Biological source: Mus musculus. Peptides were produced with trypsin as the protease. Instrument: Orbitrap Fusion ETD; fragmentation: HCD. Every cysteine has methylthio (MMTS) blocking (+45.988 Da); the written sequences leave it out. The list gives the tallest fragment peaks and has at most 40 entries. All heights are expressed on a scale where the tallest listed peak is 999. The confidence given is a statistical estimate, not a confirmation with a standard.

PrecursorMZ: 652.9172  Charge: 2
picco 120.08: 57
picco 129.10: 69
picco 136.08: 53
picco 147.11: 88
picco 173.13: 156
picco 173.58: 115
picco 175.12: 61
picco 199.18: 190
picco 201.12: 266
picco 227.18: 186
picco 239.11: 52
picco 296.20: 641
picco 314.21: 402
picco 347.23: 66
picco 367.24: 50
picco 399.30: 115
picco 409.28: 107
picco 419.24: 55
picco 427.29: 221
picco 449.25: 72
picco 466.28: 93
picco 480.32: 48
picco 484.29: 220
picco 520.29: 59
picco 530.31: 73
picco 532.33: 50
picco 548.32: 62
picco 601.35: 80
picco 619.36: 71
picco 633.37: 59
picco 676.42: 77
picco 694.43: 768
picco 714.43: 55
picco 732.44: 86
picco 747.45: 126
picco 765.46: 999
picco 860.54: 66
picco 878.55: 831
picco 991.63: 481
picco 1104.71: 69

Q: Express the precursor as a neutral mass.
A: A neutral mass of 1303.820 Da follows from (m/z − 1.00728) × 2.

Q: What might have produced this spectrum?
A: LSILIAPIHTVK
Estimated confidence: 99%

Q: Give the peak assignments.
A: y7 = 765.46, y8 = 878.55, y6 = 694.43, b3-H2O = 296.20, y9 = 991.63, b3 = 314.21, b2 = 201.12, b4 = 427.29, y4 = 484.29, internal IL-CO = 199.18, internal IL = 227.18, a2 = 173.13, y7-H2O = 747.45, a4 = 399.30, b4-H2O = 409.28, y4-H2O = 466.28, y1 = 147.11, y6-H2O = 676.42, internal PIHT = 449.25, y1-H2O = 129.10, y10 = 1104.71, y3 = 347.23, y8-H2O = 860.54, internal PIHTV = 548.32, internal APIH = 419.24, internal HT = 239.11

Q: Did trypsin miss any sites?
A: The peptide contains none.

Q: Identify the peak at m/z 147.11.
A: m/z 147.11, ion y1, the last residue (K), charge 1+.